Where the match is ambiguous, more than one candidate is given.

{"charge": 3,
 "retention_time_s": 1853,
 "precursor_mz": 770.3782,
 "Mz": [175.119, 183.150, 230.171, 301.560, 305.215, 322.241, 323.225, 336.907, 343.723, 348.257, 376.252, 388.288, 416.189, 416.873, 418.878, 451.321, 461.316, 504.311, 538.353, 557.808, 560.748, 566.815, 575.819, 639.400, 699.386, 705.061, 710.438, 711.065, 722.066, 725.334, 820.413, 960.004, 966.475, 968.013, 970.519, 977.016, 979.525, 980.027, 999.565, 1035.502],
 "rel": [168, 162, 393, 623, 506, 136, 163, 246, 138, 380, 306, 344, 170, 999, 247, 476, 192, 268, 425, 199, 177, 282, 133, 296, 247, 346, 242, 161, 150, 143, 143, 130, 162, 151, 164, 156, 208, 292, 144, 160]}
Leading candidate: (tmtpro)-RRS(ph)PSFDTS(ph)TATSK(tmtpro)
Confidence: very low, 35%
Other contenders: (tmtpro)-RRS(ph)PSFDTST(ph)ATSK(tmtpro) (very low, 25%); (tmtpro)-RRS(ph)PSFDT(ph)STATSK(tmtpro) (very low, 25%); (tmtpro)-RRS(ph)PS(ph)FDTSTATSK(tmtpro) (very low, 5%)
The site of the modification is ambiguous.
Organism: Mus musculus | Measured neutral mass: 2308.113 Da
Assigned peaks for the leading candidate:
mz,ion
451.32,y1
538.35,y2
639.40,y3
710.44,y4
461.32,b1
343.72,b3-H3PO4^2+
566.82,b7-H3PO4^2+
305.22,tag ion

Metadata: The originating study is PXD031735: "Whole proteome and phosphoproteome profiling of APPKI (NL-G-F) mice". This one is from Mus musculus. Conditions of this sample: material: brain. Proteolysis: trypsin. The spectra come from Q Exactive HF, and fragmentation was by HCD.